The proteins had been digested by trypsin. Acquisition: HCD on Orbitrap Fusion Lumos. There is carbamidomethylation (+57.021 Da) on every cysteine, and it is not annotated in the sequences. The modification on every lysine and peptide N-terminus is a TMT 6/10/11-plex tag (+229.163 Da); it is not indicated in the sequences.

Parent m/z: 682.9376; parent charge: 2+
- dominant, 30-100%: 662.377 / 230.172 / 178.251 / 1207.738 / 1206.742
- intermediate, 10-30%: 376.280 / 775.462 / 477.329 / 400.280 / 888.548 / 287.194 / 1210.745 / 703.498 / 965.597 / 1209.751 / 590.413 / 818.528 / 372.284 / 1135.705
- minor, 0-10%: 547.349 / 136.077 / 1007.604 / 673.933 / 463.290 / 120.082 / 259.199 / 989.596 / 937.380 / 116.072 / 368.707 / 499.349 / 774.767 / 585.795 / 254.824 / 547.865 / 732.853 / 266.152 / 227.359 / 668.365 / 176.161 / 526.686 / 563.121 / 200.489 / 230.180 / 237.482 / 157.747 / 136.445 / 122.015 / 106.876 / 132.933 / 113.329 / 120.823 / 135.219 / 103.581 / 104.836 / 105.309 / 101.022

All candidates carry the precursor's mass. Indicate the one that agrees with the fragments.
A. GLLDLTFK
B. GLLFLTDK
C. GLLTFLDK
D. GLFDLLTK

D fits best. Matched b and y ion counts: 5 for A, 5 for B, 5 for C and 13 for D.

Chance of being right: 99%
Identified fragments:
y1 +K 376.280
y2 +T 477.329
y3 +L 590.413
y4 +L 703.498
y5 +D 818.528
y6 +F 965.597
b1 +G 287.194
b2 +L 400.280
b3 +F 547.349
b4 +D 662.377
b5 +L 775.462
b6 +L 888.548
b7 +T 989.596
a1 259.199
a2 372.284
precursor-18^2+ 673.933
Imm-F 120.082
tag ion 230.172